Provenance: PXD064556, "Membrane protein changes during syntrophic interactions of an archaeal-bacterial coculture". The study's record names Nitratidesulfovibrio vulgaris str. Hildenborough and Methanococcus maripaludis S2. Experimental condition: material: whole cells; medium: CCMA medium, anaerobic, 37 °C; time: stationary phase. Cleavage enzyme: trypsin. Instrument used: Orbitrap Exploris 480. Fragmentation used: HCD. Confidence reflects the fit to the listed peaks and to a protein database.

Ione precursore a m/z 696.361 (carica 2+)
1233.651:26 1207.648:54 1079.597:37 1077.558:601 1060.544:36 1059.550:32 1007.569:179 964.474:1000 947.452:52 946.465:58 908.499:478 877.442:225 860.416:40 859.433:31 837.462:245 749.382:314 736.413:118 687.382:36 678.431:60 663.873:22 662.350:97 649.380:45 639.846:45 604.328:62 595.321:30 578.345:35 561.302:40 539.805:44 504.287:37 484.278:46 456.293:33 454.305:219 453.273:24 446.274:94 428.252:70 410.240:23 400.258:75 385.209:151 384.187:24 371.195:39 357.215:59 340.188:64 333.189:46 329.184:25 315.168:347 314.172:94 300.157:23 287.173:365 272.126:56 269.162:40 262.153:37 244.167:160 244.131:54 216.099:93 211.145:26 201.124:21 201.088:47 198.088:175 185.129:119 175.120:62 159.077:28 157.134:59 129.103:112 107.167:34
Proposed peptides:
1) ASGVISQSTDLASR	99%
PTMs: none; Molecular formula: C56H98N18O23; Calculated monoisotopic mass: 1390.7052 Da; Bonds covered: 12 of 13; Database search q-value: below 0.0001; Protein: Methyl-accepting chemotaxis protein, putative (DVU_2309, Q729P1); Position in protein: 600-613; Neutral mass: 1390.707 Da; Residues whose order the peaks leave open: A1-S2
Annotation:
159.077: b2
175.120: y1
198.088: b3-H2O
201.124: int IS
216.099: b3
244.131: int SGV
262.153: y2
287.173: a4
300.157: int DLA
315.168: b4
329.184: int ISQ
333.189: y3
357.215: int SGVI
400.258: a5
410.240: b5-H2O
428.252: b5
446.274: y4
561.302: y5
662.350: y6
749.382: y7
859.433: y8-H2O
860.416: y8-NH3
877.442: y8
947.452: y9-NH3
964.474: y9
1077.558: y10
1233.651: y12
Another precursor seems to contribute: LAEAVATSAFQKR, 2+, precursor 696.39. Ions: b2 185.129, b3 314.172, b4 385.209, b5 484.278, y4 578.345, y5 649.380, y6 736.413, y7 837.462, y8 908.499, y9 1007.569, y11 1207.648